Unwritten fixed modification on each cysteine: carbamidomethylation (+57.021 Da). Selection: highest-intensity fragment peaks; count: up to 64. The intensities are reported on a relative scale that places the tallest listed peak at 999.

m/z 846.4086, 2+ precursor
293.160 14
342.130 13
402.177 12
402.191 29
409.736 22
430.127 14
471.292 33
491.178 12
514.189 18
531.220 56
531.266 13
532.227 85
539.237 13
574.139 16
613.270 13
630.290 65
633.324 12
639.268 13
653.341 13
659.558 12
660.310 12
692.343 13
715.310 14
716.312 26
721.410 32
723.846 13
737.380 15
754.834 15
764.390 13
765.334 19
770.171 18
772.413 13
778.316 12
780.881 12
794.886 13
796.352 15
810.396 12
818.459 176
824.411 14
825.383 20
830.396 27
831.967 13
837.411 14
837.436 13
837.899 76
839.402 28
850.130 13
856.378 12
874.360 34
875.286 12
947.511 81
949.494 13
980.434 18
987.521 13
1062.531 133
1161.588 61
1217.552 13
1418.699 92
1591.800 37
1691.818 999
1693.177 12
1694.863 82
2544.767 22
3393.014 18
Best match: CLQEVDEPPQHALR, 0.99
Elemental formula: C71H114N22O24S
Calculated mass: 1690.8097 Da
Share of listed intensity explained: 68%
Cleavages seen: 7 of 13
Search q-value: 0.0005
Species: Mus musculus
Precursor neutral mass: 1690.803 Da
Cleavage: one end was not made by the enzyme
Identified fragments:
342.130 int DEP
402.177 b3
409.736 y7++
514.189 b4-NH3
531.220 b4
531.266 int PPQHA
613.270 b5-NH3
630.290 b5
721.410 y6
818.459 y7
837.411 precursor-H2O++
837.899 precursor-NH3++
874.360 b7
947.511 y8
1062.531 y9
1161.588 y10
1418.699 y12
1691.818 precursor

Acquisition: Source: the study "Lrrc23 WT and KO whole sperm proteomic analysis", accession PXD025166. The sample derives from Mus musculus. The study asks how loss of LRRC23, a protein needed to stabilise the sperm axoneme, changes the sperm proteome. Whole sperm from Lrrc23 wild-type and knockout mice were compared by label-free proteomics, one run per genotype. Cleaved with trypsin. These spectra were measured on timsTOF Pro.